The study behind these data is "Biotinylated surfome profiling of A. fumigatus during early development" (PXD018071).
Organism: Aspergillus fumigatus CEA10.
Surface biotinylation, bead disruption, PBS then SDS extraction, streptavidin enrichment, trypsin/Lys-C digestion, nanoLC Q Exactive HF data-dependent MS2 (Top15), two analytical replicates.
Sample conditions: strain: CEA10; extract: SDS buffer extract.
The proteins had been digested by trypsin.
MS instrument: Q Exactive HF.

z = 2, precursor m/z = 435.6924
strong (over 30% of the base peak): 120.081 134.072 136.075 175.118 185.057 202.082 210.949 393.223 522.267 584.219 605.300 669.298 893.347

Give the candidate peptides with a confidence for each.
#1 SNM(+15.99)EAFR, probability 99%

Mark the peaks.
175.118 y1
393.223 y3
522.267 y4
669.298 y5
202.082 b2
605.300 y5-CH4SO
185.057 b2-NH3
120.081 imm F

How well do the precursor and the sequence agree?
Error in ppm: +0.1 (calculated m/z 435.6924).

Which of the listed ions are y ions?
y1, y3, y4 and y5.

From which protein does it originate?
Mitochondrial phosphate carrier protein (KXV57_002609, A0A9P8NLC4), residues 121 to 127.

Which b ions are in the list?
b2.